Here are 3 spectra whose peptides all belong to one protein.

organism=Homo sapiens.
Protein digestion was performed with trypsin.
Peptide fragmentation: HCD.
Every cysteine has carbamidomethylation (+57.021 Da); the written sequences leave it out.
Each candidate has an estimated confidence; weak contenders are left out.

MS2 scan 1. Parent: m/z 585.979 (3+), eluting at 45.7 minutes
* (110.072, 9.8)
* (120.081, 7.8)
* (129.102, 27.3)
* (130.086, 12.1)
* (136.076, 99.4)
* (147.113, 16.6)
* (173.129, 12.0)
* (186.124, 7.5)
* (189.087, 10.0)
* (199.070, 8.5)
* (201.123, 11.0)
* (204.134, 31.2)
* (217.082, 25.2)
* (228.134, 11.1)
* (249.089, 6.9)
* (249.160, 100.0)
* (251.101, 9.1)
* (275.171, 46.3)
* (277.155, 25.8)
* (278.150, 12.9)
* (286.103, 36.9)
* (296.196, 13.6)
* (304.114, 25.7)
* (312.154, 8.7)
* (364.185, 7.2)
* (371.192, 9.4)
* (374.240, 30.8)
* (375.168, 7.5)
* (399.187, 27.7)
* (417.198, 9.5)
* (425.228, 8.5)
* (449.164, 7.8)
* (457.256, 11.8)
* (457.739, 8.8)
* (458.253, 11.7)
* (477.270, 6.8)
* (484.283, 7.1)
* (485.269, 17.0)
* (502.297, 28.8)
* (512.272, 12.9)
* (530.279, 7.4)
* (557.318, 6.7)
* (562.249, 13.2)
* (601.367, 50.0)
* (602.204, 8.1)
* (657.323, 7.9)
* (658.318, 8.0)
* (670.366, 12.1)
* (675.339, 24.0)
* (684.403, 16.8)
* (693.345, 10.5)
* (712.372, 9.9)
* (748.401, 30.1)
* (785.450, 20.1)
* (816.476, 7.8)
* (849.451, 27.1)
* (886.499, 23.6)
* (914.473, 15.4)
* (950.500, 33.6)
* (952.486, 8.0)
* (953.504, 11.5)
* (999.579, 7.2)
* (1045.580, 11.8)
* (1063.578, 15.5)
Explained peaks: 147.113 [y(1) +K], 204.134 [y(2) +G], 275.171 [y(3) +A], 374.240 [y(4) +V], 502.297 [y(5) +Q], 601.367 [y(6) +V], 748.401 [y(7) +M(+15.99)], 849.451 [y(8) +T], 425.228 [y(8)^2], 950.500 [y(9) +T], 1063.578 [y(10) +L], 277.155 [b(2) +LY], 364.185 [b(3) +S], 693.345 [b(6) +ESI], 129.102 [y(1)-H2O], 130.086 [y(1)-NH3], 186.124 [y(2)-H2O], 485.269 [y(5)-NH3], 684.403 [y(7)-CH4SO], 785.450 [y(8)-CH4SO], 886.499 [y(9)-CH4SO], 999.579 [y(10)-CH4SO], 1045.580 [y(10)-H2O], 562.249 [b(5)-H2O], 675.339 [b(6)-H2O], 249.160 [a(2)], 173.129 [int SI-CO], 189.087 [int SE-CO], 199.070 [int SE-H2O], 201.123 [int SI], 217.082 [int SE], 228.134 [int VQ], 249.089 [int TM(+15.99)], 251.101 [int YS], 286.103 [int SES-H2O], 304.114 [int SES], 375.168 [int M(+15.99)VQ], 417.198 [int SESI], 136.076 [imm(Y)]
Proposed peptide: LYSESILTTM(+15.99)VQVAGK
Probability: 99%

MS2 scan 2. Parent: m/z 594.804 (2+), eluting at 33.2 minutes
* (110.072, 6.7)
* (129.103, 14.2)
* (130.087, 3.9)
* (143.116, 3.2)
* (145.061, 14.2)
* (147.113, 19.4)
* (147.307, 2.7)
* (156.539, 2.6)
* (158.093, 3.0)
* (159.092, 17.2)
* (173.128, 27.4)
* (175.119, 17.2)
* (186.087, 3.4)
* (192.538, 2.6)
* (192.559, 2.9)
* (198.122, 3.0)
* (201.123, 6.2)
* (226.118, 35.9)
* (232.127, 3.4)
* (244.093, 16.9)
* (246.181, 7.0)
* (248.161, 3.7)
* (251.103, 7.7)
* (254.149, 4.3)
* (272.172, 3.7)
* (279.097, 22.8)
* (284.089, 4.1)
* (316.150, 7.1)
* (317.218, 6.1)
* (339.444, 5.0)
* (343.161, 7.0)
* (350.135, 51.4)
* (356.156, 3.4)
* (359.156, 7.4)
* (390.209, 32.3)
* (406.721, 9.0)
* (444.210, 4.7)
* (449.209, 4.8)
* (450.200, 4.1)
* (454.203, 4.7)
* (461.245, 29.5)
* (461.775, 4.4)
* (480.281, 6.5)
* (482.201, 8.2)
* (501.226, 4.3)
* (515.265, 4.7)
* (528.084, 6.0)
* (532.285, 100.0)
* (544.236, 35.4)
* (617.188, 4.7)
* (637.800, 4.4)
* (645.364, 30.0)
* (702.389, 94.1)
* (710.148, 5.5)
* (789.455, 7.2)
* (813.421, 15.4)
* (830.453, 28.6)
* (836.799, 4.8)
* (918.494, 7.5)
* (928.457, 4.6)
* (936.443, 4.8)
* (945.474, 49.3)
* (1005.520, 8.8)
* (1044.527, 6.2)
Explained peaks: 175.119 [y(1) +R], 390.209 [y(3) +SQ], 461.245 [y(4) +A], 532.285 [y(5) +A], 645.364 [y(6) +I], 702.389 [y(7) +G], 830.453 [y(8) +Q], 945.474 [y(9) +D], 145.061 [b(1) +(+43.01)-T], 359.156 [b(3) +VD], 544.236 [b(5) +QG], 158.093 [y(1)-NH3], 813.421 [y(8)-NH3], 406.721 [y(8)-H2O^2], 928.457 [y(9)-NH3], 226.118 [b(2)-H2O], 186.087 [int QG], 244.093 [int DQ], 343.161 [int VDQ]
Proposed peptide: (+43.01)-TVDQGIAASQR
Probability: 99%

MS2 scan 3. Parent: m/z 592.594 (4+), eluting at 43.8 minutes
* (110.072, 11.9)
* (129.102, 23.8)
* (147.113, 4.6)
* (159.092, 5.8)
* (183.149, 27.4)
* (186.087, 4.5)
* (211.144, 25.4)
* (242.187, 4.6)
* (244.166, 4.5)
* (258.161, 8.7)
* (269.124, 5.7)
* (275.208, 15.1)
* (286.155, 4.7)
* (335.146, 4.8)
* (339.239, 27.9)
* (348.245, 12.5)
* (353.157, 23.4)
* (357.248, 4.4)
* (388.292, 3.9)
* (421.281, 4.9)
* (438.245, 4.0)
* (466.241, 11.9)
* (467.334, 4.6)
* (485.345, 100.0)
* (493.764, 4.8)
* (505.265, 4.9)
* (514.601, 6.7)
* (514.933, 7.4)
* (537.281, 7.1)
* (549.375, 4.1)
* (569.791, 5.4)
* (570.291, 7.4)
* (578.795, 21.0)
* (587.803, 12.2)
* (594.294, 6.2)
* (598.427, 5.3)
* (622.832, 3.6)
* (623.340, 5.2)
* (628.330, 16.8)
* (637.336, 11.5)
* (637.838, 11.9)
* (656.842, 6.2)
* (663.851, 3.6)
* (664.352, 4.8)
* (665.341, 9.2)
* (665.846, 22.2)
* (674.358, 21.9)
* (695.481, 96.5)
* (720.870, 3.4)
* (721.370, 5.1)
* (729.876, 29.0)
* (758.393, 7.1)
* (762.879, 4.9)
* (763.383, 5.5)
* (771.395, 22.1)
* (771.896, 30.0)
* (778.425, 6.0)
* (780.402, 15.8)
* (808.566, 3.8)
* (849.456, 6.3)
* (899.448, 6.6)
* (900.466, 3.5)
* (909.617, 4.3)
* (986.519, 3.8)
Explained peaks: 147.113 [y(1) +K], 275.208 [y(2) +K], 388.292 [y(3) +L], 485.345 [y(4) +P], 598.427 [y(5) +I], 695.481 [y(6) +P], 348.245 [y(6)^2], 808.566 [y(7) +L], 909.617 [y(8) +T], 353.157 [b(3) +TNH], 466.241 [b(4) +I], 594.294 [b(5) +Q], 665.341 [b(6) +A], 778.425 [b(7) +L], 849.456 [b(8) +A], 986.519 [b(9) +H], 493.764 [b(9)^2], 537.281 [b(10)^2 +S], 587.803 [b(11)^2 +T], 637.336 [b(12)^2 +V], 665.846 [b(13)^2 +G], 729.876 [b(14)^2 +Q], 780.402 [b(15)^2 +T], 129.102 [y(1)-H2O], 467.334 [y(4)-H2O], 335.146 [b(3)-H2O], 578.795 [b(11)-H2O^2], 656.842 [b(13)-H2O^2], 720.870 [b(14)-H2O^2], 721.370 [b(14)-NH3^2], 771.395 [b(15)-H2O^2], 438.245 [a(4)], 183.149 [int LP-CO], 186.087 [int GQ], 211.144 [int LP], 242.187 [int LK], 339.239 [int PLK], 421.281 [int LPIP], 549.375 [int PIPLK], 110.072 [imm(H)], 637.838 [b(12)^2 13C], 771.896 [b(15)-H2O^2 13C]
Proposed peptide: TNHIQALAHSTVGQTLPIPLKK
Probability: 99%

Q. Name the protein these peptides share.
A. Glucokinase regulatory protein (GCKR, Q14397).

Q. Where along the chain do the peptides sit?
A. LYSESILTTMVQVAGK (74-89), TVDQGIAASQR (280-290), TNHIQALAHSTVGQTLPIPLKK (430-451).

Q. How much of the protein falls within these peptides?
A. Coverage = 49/625 residues = 8%.